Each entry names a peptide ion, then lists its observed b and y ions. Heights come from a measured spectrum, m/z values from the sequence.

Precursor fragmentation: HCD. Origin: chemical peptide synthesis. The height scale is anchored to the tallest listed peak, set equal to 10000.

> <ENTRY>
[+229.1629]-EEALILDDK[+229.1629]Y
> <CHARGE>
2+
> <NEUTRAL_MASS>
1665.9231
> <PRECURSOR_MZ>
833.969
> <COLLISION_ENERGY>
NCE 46
M/Z	height	Ion
359.213	4399	b1
488.255	9902	b2
539.339	3000	y2
559.292	10000	b3
654.366	1100	y3
672.377	5498	b4
769.393	400	y4
785.461	1100	b5
882.477	400	y5
898.545	200	b6
995.561	200	y6
1013.572	300	b7
1128.599	200	b8

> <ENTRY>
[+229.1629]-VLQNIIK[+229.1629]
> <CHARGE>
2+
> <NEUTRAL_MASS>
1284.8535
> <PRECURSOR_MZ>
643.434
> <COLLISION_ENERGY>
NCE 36
M/Z	height	Ion
329.239	10000	b1
376.276	7598	y1
442.323	5000	b2
489.360	6001	y2
570.381	3799	b3
602.444	2300	y3
684.424	4700	b4
716.487	3999	y4
797.508	4099	b5
844.545	2800	y5
910.592	2400	b6
957.629	5298	y6

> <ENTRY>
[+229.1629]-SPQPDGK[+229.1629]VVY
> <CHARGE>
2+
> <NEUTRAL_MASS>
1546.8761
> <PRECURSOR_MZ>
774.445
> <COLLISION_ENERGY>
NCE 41
M/Z	height	Ion
182.081	100	y1
281.150	100	y2
317.202	10000	b1
414.255	400	b2
503.792	200	y7++
542.314	5098	b3
584.840	3601	b7++
634.374	1700	b8++
639.366	200	b4
683.908	700	b9++
754.393	3301	b5
794.497	5400	y5
811.415	600	b6
909.524	700	y6
1006.577	5898	y7
1134.636	300	y8
1231.688	1801	y9

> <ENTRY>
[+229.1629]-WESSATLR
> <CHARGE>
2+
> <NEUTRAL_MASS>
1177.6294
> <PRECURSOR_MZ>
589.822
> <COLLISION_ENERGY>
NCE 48
M/Z	height	Ion
175.119	10000	y1
288.203	1100	y2
389.251	500	y3
416.250	1600	b1
460.288	300	y4
545.292	1700	b2
547.320	300	y5
632.324	1200	b3
634.352	900	y6
719.356	2000	b4
763.394	600	y7
790.393	900	b5
891.441	200	b6

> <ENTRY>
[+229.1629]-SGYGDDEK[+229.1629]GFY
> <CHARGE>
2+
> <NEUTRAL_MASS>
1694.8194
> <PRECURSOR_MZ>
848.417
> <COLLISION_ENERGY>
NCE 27
M/Z	height	Ion
182.081	400	y1
317.202	1700	b1
374.224	900	b2
537.287	1400	b3
594.308	600	b4
655.835	3899	b8++
684.346	3301	b9++
709.335	6001	b5
743.429	3301	y4
757.880	10000	b10++
824.362	8999	b6
872.472	7998	y5
953.405	2400	b7
987.498	5698	y6
1102.525	600	y7
1159.547	2200	y8
1322.610	1000	y9
1379.632	2400	y10

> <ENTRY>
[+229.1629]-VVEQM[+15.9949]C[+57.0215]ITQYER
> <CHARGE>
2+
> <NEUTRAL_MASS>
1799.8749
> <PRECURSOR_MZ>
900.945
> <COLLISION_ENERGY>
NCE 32
M/Z	height	Ion
175.119	5332	y1
329.239	10000	b1
428.307	5332	b2
467.225	1333	y3
557.350	5332	b3
595.283	1333	y4
685.408	3333	b4
696.331	2000	y5
809.415	1333	y6
832.444	667	b5
969.446	2000	y7
992.474	667	b6
1105.558	667	b7
1244.540	667	y9
1373.582	667	y10
1472.651	1333	y11